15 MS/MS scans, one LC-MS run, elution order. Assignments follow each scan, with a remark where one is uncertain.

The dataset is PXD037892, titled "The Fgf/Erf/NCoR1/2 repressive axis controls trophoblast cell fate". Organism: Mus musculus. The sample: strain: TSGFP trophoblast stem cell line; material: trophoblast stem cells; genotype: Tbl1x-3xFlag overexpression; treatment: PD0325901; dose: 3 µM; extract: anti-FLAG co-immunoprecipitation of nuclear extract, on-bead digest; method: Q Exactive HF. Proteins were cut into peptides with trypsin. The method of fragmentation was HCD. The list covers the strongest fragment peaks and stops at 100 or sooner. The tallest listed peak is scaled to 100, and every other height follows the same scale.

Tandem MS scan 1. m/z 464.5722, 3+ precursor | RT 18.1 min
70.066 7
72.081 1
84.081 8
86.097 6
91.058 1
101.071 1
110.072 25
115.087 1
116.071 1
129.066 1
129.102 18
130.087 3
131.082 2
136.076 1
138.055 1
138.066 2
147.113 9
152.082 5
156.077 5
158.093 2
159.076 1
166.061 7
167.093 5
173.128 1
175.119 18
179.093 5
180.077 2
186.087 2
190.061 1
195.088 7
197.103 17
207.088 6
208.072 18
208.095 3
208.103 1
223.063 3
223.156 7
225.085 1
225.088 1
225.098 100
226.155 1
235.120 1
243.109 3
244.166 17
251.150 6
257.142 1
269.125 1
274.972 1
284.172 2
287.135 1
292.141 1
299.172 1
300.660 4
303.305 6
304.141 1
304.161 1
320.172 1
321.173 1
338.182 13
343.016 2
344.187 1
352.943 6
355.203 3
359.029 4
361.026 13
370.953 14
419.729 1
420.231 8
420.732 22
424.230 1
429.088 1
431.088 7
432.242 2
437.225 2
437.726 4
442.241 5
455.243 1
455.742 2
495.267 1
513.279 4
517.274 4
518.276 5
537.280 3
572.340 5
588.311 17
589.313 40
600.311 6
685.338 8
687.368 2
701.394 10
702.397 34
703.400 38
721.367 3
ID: SPHITGAGASAGTHK
Estimated confidence: weak, 60%
Alternative assignments: SHPITGAGASAGTHK (very weak, 20%)
Fragment assignments, assuming the first: 110.072 Imm-H | 129.102 y1-H2O | 147.113 y1 | 84.081 Imm-K-NH3 | 70.066 Imm-P | 600.311 y6 | 86.097 Imm-L/I | 518.276 b5-H2O | 442.241 y4 | 513.279 y5 | 300.660 y6^2 | 721.367 b8 | 130.087 y1-NH3 | 284.172 y2 | 424.230 y4-H2O | 304.141 b3-H2O | 257.142 y5^2 | 495.267 y5-H2O

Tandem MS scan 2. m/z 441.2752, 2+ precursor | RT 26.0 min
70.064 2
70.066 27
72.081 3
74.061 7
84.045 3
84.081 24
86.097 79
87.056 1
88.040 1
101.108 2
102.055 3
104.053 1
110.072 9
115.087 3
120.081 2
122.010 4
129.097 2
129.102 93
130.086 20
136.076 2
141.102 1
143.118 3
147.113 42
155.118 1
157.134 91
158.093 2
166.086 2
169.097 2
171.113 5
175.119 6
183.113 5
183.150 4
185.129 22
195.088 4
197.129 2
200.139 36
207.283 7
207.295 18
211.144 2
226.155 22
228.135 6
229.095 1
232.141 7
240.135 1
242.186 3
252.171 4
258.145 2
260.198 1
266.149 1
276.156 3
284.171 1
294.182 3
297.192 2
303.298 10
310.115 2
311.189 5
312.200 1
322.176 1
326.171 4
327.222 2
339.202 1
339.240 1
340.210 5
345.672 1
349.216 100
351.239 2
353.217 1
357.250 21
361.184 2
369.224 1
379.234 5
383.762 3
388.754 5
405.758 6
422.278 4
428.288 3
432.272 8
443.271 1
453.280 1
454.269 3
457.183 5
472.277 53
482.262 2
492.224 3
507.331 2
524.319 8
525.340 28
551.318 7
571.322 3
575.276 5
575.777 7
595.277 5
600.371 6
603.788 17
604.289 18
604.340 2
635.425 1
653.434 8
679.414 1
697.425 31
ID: ALPKPVEK
Estimated confidence: very strong, 98%
Alternative assignments: none found
Calculated mass: 880.5382 Da; Matched intensity: 67%; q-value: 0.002; From protein: G2/mitotic-specific cyclin-B1 (Ccnb1, P24860); Protein positions: 78-85
Fragment assignments: 349.216 y6^2 | 129.102 y1-H2O | 157.134 a2 | 86.097 Imm-L/I | 472.277 y4 | 147.113 y1 | 697.425 y6 | 70.066 Imm-P | 84.081 Imm-K-NH3 | 226.155 PK internal | 185.129 b2 | 130.086 y1-NH3 | 432.272 parent-H2O^2 | 551.318 PKPVE internal | 600.371 y5 | 405.758 y7^2 | 340.210 y6-H2O^2 | 326.171 PVE internal | 422.278 PKPV internal | 183.150 LP-CO internal | 84.045 Imm-E-H2O | 102.055 Imm-E | 276.156 y2 | 72.081 Imm-V | 454.269 y4-H2O | 258.145 y2-H2O | 101.108 Imm-K | 507.331 b5 | 211.144 LP internal | 197.129 b4-NH3^2 | 339.240 LPK internal | 679.414 y6-H2O
Further peaks fit a co-eluting peptide: NLKPAPIK, 2+, precursor 440.78. Ions: 228.135 b2 | 260.198 y2 | 357.250 y3 | 428.288 y4 | 453.280 b4 | 524.319 b5 | 525.340 y5 | 653.434 y6

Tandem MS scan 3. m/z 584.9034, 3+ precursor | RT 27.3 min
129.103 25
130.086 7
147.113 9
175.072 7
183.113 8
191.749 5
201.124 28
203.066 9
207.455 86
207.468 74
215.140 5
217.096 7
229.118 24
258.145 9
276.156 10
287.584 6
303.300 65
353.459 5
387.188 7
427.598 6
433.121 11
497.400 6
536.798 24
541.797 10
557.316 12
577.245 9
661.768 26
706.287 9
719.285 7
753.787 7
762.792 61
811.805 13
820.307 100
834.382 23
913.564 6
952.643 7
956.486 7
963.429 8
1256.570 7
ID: IDSDDDEEKEGDEEK
Estimated confidence: very strong, 99%
Alternative assignments: none found
Calculated mass: 1751.6857 Da; Matched intensity: 54%; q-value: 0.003; From protein: Protein IWS1 homolog (Iws1, Q8C1D8); Protein positions: 319-333
Fragment assignments: 820.307 y14^2 | 762.792 y13^2 | 201.124 a2 | 661.768 y11^2 | 129.103 y1-H2O | 229.118 b2 | 834.382 y7 | 811.805 y14-NH3^2 | 433.121 DSDD internal | 276.156 y2 | 577.245 y5 | 706.287 y6 | 203.066 DS internal | 147.113 y1 | 258.145 y2-H2O | 963.429 y8 | 719.285 y12^2 | 753.787 y13-H2O^2 | 130.086 y1-NH3 | 387.188 y3-H2O | 175.072 DS-CO internal

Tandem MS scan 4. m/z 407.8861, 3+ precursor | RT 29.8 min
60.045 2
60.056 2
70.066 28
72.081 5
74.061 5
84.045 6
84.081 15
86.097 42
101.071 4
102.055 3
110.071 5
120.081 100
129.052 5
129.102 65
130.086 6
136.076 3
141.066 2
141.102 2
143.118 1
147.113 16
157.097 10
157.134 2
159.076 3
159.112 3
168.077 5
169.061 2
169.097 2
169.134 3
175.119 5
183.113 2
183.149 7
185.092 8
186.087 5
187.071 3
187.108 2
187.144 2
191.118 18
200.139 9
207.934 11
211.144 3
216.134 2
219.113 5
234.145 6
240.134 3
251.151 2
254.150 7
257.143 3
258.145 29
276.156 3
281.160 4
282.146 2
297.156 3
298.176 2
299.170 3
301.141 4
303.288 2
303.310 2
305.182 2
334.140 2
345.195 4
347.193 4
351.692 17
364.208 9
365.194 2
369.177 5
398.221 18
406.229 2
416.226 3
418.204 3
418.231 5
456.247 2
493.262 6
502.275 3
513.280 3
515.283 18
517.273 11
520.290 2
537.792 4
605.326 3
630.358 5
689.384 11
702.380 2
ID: FADAKPVSTASK
Estimated confidence: very strong, 99%
Alternative assignments: none found
Calculated mass: 1220.6401 Da; Matched intensity: 48%; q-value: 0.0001; From protein: Cytoskeleton-associated protein 2 (Ckap2, Q3V1H1); Protein positions: 235-246
Fragment assignments: 120.081 Imm-F | 129.102 y1-H2O | 70.066 Imm-P | 191.118 a2 | 147.113 y1 | 84.081 Imm-K-NH3 | 689.384 y7 | 130.086 y1-NH3 | 234.145 y2 | 493.262 y5 | 74.061 y1^2 | 72.081 Imm-V | 219.113 b2 | 345.195 y7^2 | 537.792 y11^2 | 502.275 y10^2 | 60.045 Imm-S | 406.229 y4 | 456.247 PVSTA internal | 305.182 y3 | 334.140 b3 | 216.134 y2-H2O
Further peaks fit a co-eluting peptide: QGIPAAEK, 2+, precursor 407.23. Ions: 186.087 b2 | 276.156 y2 | 299.170 b3 | 347.193 y3 | 418.231 y4 | 515.283 y5

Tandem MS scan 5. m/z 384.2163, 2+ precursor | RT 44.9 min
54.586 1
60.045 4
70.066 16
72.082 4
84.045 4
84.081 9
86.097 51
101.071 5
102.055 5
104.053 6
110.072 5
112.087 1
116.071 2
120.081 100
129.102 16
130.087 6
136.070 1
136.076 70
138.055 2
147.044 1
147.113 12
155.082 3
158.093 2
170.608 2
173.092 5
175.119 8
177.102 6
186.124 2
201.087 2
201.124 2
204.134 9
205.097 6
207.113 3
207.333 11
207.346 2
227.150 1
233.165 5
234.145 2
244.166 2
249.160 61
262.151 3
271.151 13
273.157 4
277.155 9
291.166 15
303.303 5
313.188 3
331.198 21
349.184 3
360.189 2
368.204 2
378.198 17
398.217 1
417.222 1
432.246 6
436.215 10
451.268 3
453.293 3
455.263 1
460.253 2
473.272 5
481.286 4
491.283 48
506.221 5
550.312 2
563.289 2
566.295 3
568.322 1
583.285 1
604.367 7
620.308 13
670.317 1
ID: YILSSGK
Estimated confidence: strong, 90%
Alternative assignments: none found
Calculated mass: 766.4225 Da; Matched intensity: 52%; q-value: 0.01; From protein: Cleavage stimulation factor subunit 1 (Cstf1, Q99LC2); Protein positions: 320-326
Fragment assignments: 136.076 Imm-Y | 249.160 a2 | 86.097 Imm-L/I | 491.283 y5 | 378.198 y4 | 129.102 y1-H2O | 291.166 y3 | 147.113 y1 | 277.155 b2 | 204.134 y2 | 84.081 Imm-K-NH3 | 604.367 y6 | 130.087 y1-NH3 | 473.272 y5-H2O | 60.045 Imm-S | 273.157 y3-H2O | 201.124 LS internal | 186.124 y2-H2O | 360.189 y4-H2O
Further peaks fit a co-eluting peptide: FGMTPSK, 2+, precursor 384.19. Ions: 205.097 b2 | 234.145 y2 | 331.198 y3 | 432.246 y4 | 563.289 y5 | 620.308 y6

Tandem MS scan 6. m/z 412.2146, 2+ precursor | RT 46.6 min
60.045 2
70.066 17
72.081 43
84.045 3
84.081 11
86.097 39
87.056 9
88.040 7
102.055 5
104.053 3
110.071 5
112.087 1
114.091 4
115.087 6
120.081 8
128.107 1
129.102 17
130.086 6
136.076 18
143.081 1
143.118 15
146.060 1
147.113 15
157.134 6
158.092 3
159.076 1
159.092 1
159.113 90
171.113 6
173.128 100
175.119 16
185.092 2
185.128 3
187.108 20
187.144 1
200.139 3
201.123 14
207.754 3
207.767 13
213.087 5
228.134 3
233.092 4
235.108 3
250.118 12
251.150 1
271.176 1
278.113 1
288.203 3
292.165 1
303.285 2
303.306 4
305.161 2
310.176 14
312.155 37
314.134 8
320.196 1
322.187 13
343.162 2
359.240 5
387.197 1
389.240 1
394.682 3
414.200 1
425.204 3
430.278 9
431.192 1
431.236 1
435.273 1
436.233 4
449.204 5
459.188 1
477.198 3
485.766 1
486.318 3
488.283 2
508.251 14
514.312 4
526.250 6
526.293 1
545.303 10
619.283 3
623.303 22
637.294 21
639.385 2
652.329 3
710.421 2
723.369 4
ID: SLPDTYK
Estimated confidence: weak, 45%
Alternative assignments: none found
Fragment assignments: 173.128 a2 | 86.097 Imm-L/I | 312.155 y5^2 | 623.303 y5 | 136.076 Imm-Y | 129.102 y1-H2O | 70.066 Imm-P | 147.113 y1 | 310.176 y2 | 201.123 b2 | 84.081 Imm-K-NH3 | 314.134 PDT internal | 88.040 Imm-D | 130.086 y1-NH3 | 526.250 y4 | 477.198 PDTY internal | 60.045 a1 | 292.165 y2-H2O

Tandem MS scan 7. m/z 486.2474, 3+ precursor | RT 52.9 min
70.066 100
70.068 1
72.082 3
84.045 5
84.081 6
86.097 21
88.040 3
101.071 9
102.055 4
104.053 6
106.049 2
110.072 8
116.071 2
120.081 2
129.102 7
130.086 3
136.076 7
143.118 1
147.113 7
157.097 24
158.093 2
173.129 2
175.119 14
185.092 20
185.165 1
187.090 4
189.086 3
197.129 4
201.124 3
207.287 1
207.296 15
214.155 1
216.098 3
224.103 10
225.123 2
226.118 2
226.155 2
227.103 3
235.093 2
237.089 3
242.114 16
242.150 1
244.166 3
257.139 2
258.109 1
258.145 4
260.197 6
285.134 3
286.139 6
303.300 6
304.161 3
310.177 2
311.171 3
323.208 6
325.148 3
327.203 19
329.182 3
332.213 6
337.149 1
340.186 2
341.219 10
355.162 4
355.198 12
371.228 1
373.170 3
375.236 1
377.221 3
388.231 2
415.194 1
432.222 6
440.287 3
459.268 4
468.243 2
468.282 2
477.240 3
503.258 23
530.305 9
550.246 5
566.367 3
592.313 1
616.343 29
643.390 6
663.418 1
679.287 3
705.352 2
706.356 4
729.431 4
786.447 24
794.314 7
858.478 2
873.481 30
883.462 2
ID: RFMDEDPPKPPK
Estimated confidence: strong, 95%
Alternative assignments: none found
Calculated mass: 1455.7180 Da; Matched intensity: 30%; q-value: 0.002; From protein: Histone-lysine N-methyltransferase 2B (Kmt2b, O08550); Protein positions: 555-566
Fragment assignments: 70.066 Imm-P | 341.219 y3 | 794.314 b6 | 129.102 y1-H2O | 147.113 y1 | 323.208 y3-H2O | 332.213 y6^2 | 84.081 Imm-K-NH3 | 104.053 Imm-M | 550.246 b4 | 84.045 Imm-E-H2O | 102.055 Imm-E | 244.166 y2 | 88.040 Imm-D | 679.287 b5 | 566.367 y5 | 130.086 y1-NH3 | 120.081 Imm-F | 226.155 y2-H2O | 663.418 y6

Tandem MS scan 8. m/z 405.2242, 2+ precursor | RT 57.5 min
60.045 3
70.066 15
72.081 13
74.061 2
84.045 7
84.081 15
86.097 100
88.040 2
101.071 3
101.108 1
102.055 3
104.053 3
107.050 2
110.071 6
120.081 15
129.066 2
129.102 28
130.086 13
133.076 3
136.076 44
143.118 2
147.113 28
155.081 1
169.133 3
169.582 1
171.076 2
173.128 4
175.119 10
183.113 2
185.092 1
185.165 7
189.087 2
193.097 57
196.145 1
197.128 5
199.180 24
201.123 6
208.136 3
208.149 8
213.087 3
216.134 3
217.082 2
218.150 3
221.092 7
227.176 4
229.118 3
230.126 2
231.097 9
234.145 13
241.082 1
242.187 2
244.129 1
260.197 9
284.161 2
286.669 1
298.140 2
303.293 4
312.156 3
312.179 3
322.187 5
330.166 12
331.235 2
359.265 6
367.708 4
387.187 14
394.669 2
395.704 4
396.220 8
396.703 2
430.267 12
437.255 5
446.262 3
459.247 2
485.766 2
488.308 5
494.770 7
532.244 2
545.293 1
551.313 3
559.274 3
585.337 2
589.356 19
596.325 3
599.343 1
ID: GYTEVLK
Estimated confidence: moderate, 80%
Alternative assignments: none found
Fragment assignments: 86.097 Imm-L/I | 193.097 a2 | 136.076 Imm-Y | 129.102 y1-H2O | 147.113 y1 | 589.356 y5 | 84.081 Imm-K-NH3 | 130.086 y1-NH3 | 72.081 Imm-V | 330.166 TEV internal | 231.097 TE internal | 260.197 y2 | 396.220 parent-H2O^2 | 221.092 b2 | 84.045 Imm-E-H2O | 359.265 y3 | 201.123 EV-CO internal | 488.308 y4 | 367.708 y6-H2O^2 | 229.118 EV internal | 102.055 Imm-E | 312.156 TEV-H2O internal | 213.087 TE-H2O internal | 74.061 Imm-T | 242.187 y2-H2O | 532.244 b5-H2O | 286.669 y5-NH3^2 | 101.108 Imm-K

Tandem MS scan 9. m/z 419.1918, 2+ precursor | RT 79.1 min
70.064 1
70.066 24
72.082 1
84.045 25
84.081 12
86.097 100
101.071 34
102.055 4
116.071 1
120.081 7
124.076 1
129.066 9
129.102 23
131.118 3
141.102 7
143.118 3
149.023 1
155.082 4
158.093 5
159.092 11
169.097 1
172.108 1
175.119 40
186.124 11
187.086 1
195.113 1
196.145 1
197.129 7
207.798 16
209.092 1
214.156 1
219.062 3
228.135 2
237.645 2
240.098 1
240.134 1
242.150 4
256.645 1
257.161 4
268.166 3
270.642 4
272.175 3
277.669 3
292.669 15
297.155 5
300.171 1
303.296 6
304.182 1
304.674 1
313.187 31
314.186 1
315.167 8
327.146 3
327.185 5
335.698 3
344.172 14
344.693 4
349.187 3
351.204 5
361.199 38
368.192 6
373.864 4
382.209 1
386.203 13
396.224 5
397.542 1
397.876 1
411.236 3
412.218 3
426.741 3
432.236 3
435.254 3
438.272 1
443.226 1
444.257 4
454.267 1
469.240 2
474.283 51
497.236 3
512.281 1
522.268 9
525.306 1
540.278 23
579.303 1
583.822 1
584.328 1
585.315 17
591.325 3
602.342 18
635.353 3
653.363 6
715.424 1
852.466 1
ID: C(mmts)PFATPR
Estimated confidence: moderate, 70%
Alternative assignments: none found
Fragment assignments: 175.119 y1 | 70.066 Imm-P | 120.081 Imm-F | 158.093 y1-NH3 | 444.257 y4 | 344.693 y6^2 | 219.062 a2 | 272.175 y2 | 591.325 y5

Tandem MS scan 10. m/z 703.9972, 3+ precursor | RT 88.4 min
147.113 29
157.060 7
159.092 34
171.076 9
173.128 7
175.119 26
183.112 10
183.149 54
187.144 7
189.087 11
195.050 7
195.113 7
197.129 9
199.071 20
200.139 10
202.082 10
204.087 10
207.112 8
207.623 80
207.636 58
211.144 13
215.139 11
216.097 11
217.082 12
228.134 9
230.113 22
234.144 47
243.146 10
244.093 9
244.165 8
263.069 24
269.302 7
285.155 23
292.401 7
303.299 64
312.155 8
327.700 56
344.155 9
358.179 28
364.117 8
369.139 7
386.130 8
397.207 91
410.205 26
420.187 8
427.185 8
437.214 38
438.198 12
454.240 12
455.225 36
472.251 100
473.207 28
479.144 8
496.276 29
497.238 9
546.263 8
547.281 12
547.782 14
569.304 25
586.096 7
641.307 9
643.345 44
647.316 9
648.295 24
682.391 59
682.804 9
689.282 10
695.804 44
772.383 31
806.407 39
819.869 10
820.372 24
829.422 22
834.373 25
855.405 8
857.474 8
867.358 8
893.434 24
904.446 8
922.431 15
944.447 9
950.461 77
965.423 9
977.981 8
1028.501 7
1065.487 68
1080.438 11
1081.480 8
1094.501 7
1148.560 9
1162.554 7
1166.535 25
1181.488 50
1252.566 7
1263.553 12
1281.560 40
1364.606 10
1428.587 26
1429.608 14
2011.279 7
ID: unknown

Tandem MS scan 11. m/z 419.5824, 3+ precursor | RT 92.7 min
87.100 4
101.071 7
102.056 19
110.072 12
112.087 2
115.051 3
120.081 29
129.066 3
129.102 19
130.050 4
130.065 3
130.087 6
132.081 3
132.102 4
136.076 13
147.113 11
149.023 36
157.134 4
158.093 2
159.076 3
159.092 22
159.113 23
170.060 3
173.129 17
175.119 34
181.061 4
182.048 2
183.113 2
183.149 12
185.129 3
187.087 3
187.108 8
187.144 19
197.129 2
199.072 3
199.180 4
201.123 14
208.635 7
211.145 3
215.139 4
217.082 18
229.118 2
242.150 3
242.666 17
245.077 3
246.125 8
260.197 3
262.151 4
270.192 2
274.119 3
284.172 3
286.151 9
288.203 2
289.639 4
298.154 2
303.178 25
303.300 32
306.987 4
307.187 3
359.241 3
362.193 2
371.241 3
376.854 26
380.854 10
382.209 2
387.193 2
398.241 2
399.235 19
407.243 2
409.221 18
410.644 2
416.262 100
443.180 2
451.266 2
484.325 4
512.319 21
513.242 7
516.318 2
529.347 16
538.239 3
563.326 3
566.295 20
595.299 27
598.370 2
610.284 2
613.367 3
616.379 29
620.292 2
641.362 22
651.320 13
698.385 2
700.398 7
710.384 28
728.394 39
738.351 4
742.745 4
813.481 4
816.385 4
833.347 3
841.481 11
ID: LRELESILQR
Estimated confidence: very strong, 98%
Alternative assignments: none found
Calculated mass: 1255.7248 Da; Matched intensity: 42%; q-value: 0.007; From protein: Homeobox protein Rhox5 (Rhox5, P52651); Protein positions: 129-138
Fragment assignments: 416.262 y3 | 728.394 b6 | 175.119 y1 | 616.379 y5 | 710.384 b6-H2O | 303.178 y2 | 641.362 b5 | 512.319 b4 | 102.056 Imm-E | 399.235 b3 | 529.347 y4 | 841.481 b7 | 286.151 y2-NH3 | 208.635 y3^2 | 101.071 Imm-Q | 700.398 a6 | 813.481 a7 | 484.325 a4 | 371.241 a3 | 563.326 y9-H2O^2 | 613.367 a5 | 382.209 b3-NH3 | 270.192 b2 | 598.370 y5-H2O | 112.087 Imm-R-NH3 | 158.093 y1-NH3

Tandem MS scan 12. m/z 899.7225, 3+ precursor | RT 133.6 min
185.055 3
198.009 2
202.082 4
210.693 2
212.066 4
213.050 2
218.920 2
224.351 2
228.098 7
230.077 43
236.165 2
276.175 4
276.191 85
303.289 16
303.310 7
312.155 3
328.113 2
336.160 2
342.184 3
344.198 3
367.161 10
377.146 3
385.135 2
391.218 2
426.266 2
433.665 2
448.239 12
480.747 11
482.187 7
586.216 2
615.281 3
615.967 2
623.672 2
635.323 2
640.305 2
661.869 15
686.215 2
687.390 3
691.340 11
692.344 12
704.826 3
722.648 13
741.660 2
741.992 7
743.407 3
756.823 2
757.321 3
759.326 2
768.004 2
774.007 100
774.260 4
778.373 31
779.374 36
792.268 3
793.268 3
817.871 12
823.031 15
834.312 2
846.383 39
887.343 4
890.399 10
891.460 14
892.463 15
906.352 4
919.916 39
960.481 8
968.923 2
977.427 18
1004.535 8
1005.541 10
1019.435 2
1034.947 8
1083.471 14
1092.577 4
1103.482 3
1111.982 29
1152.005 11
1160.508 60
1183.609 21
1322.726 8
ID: no confident match

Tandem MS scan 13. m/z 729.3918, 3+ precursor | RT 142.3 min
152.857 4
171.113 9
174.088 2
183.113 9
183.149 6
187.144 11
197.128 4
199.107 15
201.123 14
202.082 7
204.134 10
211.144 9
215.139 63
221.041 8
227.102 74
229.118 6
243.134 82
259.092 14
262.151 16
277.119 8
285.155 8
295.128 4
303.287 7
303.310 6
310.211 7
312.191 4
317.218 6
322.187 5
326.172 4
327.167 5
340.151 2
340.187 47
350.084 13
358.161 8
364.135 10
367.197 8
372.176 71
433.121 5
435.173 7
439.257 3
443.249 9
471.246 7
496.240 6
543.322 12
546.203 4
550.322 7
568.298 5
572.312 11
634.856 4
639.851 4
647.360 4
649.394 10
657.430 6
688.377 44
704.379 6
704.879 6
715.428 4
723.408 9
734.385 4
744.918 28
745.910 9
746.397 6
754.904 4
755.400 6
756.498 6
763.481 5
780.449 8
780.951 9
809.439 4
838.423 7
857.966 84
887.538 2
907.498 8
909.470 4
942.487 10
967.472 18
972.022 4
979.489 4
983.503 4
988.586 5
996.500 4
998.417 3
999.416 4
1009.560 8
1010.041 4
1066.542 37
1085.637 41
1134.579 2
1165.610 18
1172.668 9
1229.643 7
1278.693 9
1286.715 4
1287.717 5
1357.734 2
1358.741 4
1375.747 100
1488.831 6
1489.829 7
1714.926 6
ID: no peptide assigned
Part of the spectrum fits: VANSPTMVNLLLGK, 2+, precursor 728.91. Ions: 171.113 b2 | 204.134 y2 | 285.155 b3 | 317.218 y3 | 657.430 y6 | 756.498 y7 | 887.538 y8 | 988.586 y9 | 1085.637 y10 | 1172.668 y11 | 1286.715 y12

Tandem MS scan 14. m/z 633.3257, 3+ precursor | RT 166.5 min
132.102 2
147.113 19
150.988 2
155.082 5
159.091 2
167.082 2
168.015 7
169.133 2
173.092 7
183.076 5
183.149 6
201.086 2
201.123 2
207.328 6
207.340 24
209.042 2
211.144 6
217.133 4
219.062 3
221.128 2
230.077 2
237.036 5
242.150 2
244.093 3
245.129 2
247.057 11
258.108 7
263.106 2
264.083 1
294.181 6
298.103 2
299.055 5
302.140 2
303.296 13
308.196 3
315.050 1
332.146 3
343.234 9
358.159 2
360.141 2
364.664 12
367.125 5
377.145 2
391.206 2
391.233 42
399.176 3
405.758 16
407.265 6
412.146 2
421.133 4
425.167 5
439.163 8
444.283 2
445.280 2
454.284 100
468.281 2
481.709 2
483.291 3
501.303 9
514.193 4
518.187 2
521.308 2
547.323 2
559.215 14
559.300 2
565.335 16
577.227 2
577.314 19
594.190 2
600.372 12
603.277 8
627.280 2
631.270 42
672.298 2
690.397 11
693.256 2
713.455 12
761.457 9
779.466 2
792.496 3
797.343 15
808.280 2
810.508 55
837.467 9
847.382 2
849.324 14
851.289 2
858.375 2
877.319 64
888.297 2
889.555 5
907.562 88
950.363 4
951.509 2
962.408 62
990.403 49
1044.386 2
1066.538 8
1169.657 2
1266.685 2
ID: unidentified

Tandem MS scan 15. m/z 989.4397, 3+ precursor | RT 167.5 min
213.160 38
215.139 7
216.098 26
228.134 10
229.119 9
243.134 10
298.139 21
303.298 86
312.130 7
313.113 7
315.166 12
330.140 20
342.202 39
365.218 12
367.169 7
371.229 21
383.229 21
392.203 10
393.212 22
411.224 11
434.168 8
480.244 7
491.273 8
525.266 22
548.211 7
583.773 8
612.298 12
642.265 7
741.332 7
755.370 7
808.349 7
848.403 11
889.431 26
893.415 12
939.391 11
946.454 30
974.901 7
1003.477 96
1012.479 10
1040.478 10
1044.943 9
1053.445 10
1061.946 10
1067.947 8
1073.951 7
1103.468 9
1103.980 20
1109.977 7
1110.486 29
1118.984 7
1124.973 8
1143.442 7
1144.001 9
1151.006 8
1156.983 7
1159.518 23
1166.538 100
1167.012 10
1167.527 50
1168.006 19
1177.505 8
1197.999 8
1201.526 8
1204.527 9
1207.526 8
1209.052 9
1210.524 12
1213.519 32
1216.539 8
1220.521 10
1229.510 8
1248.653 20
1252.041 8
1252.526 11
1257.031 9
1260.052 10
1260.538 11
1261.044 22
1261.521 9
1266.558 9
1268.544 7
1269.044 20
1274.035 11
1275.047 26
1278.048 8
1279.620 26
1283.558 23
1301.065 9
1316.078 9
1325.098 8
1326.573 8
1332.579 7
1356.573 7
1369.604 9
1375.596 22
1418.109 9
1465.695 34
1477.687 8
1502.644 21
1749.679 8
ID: not identified